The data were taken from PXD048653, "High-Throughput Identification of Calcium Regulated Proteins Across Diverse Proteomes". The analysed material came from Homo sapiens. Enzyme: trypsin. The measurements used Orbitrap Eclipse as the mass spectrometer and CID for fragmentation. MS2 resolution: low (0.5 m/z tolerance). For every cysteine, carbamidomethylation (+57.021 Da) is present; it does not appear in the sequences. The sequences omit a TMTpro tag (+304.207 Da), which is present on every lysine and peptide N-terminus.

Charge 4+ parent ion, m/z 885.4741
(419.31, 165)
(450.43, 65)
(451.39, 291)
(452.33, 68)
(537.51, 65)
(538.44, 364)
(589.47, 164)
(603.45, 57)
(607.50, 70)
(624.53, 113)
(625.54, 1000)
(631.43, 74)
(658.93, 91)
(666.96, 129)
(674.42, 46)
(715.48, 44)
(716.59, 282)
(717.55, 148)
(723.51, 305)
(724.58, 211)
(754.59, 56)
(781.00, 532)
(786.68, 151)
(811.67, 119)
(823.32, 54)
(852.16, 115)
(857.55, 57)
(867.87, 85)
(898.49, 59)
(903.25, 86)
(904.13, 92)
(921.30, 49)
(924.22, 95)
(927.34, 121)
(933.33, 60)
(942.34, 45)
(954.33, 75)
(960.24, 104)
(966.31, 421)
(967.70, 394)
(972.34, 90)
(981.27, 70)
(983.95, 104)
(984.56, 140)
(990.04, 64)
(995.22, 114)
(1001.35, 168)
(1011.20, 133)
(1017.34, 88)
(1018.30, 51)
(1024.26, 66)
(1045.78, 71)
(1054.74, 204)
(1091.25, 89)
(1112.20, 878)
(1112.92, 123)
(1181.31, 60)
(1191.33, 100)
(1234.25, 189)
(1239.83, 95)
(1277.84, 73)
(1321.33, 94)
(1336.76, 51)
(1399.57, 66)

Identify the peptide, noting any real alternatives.
1. NPSLPSKLDPFESSDPFSSSSVSSK [0.99]

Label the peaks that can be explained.
419.31 [b1]; 451.39 [y1]; 452.33 [y1 M+1]; 538.44 [y2]; 603.45 [b3]; 607.50 [y3-H2O]; 625.54 [y3]; 658.93 [y10++]; 666.96 [b7++]; 716.59 [b4 or y11++]; 723.51 [b8++]; 724.58 [y4]; 781.00 [b9++]; 811.67 [y5]; 867.87 [y14++]; 898.49 [y6]; 903.25 [b11++]; 967.70 [b12++]; 981.27 [y16-H2O++]; 990.04 [y16++]; 1011.20 [b13++]; 1045.78 [b14-H2O++]; 1054.74 [b14++ or y8-H2O]; 1112.20 [b15++]; 1234.25 [b17++]; 1277.84 [b18++]; 1321.33 [b19++]

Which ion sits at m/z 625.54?
m/z 625.54: y3, the last 3 residues (SSK), charge 1+.

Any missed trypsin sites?
n = 1; after K7.